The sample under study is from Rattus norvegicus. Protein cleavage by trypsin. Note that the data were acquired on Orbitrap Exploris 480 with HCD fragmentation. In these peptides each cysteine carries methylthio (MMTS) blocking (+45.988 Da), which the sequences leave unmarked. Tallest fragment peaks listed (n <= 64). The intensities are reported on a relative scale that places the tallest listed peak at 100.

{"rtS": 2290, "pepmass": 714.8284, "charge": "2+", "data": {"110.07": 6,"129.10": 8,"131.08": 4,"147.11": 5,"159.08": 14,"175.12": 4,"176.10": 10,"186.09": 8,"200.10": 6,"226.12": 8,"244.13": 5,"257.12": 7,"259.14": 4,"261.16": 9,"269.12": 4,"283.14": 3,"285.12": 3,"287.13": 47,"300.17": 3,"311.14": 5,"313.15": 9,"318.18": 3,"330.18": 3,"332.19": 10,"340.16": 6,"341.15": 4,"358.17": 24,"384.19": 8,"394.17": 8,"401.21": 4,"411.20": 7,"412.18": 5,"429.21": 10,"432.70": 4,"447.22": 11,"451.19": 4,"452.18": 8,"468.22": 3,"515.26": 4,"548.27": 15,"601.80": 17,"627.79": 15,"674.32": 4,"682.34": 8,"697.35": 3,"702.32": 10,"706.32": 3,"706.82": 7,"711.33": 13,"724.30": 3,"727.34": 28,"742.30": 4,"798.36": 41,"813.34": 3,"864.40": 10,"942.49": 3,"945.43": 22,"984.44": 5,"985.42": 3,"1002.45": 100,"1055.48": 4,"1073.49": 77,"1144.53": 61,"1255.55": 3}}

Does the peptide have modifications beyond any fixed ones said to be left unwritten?
Yes (cyclisation to pyroglutamate on the N-terminus).

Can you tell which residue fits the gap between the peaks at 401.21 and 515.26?
A residue mass of 114.04, that of asparagine (N), matches the observed gap of 114.05.

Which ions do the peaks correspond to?
y(2)-NH3	287.13
y(6)	727.34
y(10)^2+	601.80
y(7)	864.40
b(6)	702.32
b(4)	452.18
y(3)-NH3	384.19
imm H	110.07
a(6)	674.32
y(4)	515.26
y(7)^2+	432.70
y(3)	401.21
internal DPQ	341.15
y(1)	175.12
parent-NH3^2+	706.32

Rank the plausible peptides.
1. [Gln->pyro-Glu]-QDPQLHPDNPER | near certain

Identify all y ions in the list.
y1, y3, y4, y6, y7 and y10.

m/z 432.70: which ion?
m/z: 432.70 | Ion: y(7)^2+ | Description: the last 7 residues (HPDNPER), charge 2+

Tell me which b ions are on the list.
b4 and b6.

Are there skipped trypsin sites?
None were missed.